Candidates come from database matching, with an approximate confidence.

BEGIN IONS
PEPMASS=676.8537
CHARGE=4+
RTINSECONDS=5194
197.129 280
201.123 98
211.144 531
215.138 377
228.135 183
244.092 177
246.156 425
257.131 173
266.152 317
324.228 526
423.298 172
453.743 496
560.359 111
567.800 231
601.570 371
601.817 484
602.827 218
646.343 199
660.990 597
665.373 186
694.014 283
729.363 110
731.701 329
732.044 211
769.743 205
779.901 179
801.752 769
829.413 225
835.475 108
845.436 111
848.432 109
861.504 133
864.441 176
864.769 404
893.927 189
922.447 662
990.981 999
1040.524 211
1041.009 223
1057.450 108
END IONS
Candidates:
1. IGMPLLVHGEVTHADIDIFDREAR (confidence 0.99)
Modified residues: none
Formula: C119H190N34O36S
Share of listed intensity explained: 74%
Backbone bonds with an ion: 13 of 23
Protein match: Dihydroorotase (pyrC, Q8X8N8)
Taxon: Escherichia coli
Precursor neutral mass: 2703.386 Da
Annotation: int VT = 201.123 | int PL = 211.144 | y2 = 246.156 | y4^2 = 266.152 | int PLL = 324.228 | int PLLV = 423.298 | y7^2 = 453.743 | int PLLVH = 560.359 | y9^2 = 567.800 | y21^4 = 601.570 | y21^4 iso1 = 601.817 | y17^3 = 660.990 | y18^3 = 694.014 | y12^2 = 729.363 | y19^3 = 731.701 | y21^3 = 801.752 | y14^2 = 829.413 | y22^3 = 845.436 | b8 = 861.504 | y23^3 = 864.441 | y23^3 iso1 = 864.769 | y16^2 = 922.447 | y17^2 = 990.981 | y18^2 = 1040.524

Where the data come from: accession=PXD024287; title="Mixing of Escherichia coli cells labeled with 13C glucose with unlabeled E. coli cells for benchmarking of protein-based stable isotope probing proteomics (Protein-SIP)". Taxonomy: Escherichia coli. Conditions of this sample: strain: K-12; material: cell pellet; medium: M9 minimal medium with glucose. Proteins were digested with trypsin. Spectra from Q Exactive Plus, fragmentation method HCD.